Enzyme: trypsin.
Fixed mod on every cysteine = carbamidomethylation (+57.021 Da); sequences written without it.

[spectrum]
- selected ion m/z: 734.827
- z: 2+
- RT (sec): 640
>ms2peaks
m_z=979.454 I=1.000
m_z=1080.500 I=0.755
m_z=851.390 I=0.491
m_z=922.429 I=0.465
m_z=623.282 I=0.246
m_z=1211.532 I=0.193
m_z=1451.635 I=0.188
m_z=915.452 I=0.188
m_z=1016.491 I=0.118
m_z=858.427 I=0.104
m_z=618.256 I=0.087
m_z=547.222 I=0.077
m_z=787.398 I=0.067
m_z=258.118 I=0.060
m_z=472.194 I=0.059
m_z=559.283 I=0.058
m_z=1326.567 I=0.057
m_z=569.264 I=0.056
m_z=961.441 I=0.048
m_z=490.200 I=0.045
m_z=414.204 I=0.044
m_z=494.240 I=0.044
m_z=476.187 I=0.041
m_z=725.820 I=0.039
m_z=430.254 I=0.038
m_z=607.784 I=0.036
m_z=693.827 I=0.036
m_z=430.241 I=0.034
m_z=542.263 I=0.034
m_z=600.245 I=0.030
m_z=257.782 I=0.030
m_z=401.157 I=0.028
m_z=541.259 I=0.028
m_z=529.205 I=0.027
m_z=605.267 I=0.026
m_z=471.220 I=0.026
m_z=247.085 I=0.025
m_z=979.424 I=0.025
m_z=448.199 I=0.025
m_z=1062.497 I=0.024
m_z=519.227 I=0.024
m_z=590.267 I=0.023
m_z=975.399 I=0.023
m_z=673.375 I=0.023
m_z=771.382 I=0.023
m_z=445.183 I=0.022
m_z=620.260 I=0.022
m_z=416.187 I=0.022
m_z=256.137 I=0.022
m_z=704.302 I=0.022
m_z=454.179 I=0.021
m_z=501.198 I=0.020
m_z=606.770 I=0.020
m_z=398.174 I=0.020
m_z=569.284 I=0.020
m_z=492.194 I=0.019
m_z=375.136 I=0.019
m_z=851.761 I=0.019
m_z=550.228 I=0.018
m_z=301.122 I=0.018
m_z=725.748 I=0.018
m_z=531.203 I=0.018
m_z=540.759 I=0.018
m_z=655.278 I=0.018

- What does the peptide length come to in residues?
  14 residues.

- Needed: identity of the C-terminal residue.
  Arginine (R).

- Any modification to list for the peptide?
  Yes, list oxidation on M12.

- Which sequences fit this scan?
  * AADMTGADIEAM(ox)TR, probability 99%

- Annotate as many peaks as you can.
  430.241 → y4-CH4SO+
472.194 → b5-H2O+
490.200 → b5+
494.240 → y4+
519.227 → a6+
529.205 → b6-H2O+
540.759 → y10++
547.222 → b6+
559.283 → y5-CH4SO+
600.245 → b7-H2O+
605.267 → y5-H2O+
618.256 → b7+
623.282 → y5+
655.278 → y12-NH3++
725.820 → p-H2O++
787.398 → y7-CH4SO+
851.390 → y7+
858.427 → y8-CH4SO+
915.452 → y9-CH4SO+
922.429 → y8+
961.441 → y9-H2O+
975.399 → b10+
979.454 → y9+
1062.497 → y10-H2O+
1080.500 → y10+
1211.532 → y11+
1326.567 → y12+

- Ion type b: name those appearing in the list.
  b5, b6, b7 and b10.